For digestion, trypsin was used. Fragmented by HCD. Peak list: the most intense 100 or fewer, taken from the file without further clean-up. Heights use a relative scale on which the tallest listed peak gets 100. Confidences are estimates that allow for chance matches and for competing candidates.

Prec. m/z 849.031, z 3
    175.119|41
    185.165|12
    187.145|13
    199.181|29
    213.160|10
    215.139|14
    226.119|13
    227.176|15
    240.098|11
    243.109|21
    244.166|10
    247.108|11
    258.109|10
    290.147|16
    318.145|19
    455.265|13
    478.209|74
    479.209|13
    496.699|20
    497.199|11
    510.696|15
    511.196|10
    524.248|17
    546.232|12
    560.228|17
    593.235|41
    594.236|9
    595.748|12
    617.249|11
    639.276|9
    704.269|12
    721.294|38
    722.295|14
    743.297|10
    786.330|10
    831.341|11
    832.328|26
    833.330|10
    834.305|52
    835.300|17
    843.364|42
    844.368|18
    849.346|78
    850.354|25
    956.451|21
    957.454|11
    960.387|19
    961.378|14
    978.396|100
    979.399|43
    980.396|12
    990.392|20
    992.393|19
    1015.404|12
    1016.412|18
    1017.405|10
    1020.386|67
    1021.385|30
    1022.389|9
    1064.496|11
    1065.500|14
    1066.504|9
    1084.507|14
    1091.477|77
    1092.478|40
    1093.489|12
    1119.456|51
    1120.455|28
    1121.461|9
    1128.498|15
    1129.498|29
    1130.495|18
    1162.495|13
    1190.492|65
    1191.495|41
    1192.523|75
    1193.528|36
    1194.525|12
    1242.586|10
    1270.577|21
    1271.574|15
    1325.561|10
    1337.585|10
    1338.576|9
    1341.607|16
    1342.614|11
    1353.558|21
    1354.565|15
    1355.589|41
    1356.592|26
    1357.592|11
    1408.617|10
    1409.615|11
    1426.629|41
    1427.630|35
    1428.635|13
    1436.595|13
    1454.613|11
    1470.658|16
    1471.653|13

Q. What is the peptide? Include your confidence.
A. ERDSEGC(cam)WVAYTLEQQDGMDR [very strong]

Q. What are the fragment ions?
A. y1 (175.12); internal TL-28 (187.15); internal TL (215.14); internal EQ-18 (240.10); internal EQ (258.11); y2 (290.15); y4 (478.21); y4 isotope (479.21); b8^2+ (510.70); b8^2+ isotope (511.20); b9^2+ (560.23); y5 (593.24); y5 isotope (594.24); b10^2+ (595.75); b5 (617.25); y6-17 (704.27); y6 (721.29); y6 isotope (722.30); y7-18 (831.34); y7-17 (832.33); y7-17 isotope (833.33); b7 (834.31); y8-18 (960.39); y8-17 (961.38); y8 (978.40); y8 isotope (979.40); y8 2nd isotope (980.40); a8 (992.39); b8 (1020.39); b8 isotope (1021.39); b8 2nd isotope (1022.39); y9 (1091.48); y9 isotope (1092.48); y9 2nd isotope (1093.49); b9 (1119.46); b9 isotope (1120.46); b9 2nd isotope (1121.46); a10 (1162.50); b10 (1190.49); b10 isotope (1191.50); y10 (1192.52); y10 isotope (1193.53); y10 2nd isotope (1194.53); a11 (1325.56); y11-18 (1337.59); b11 (1353.56); b11 isotope (1354.57); y11 (1355.59); y11 isotope (1356.59); y11 2nd isotope (1357.59); y12-18 (1408.62); y12-18 isotope (1409.62); y12 (1426.63); y12 isotope (1427.63); y12 2nd isotope (1428.64); b12-18 (1436.60); b12 (1454.61)

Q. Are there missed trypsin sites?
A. n = 1; after R2.

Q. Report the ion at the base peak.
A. m/z 978.396: y8, the last 8 residues (EQQDGMDR), charge 1+.

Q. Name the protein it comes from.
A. Integrin beta-2 (ITGB2, P05107), residues 664 to 684.

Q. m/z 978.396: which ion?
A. m/z 978.396, ion y8, the last 8 residues (EQQDGMDR), charge 1+.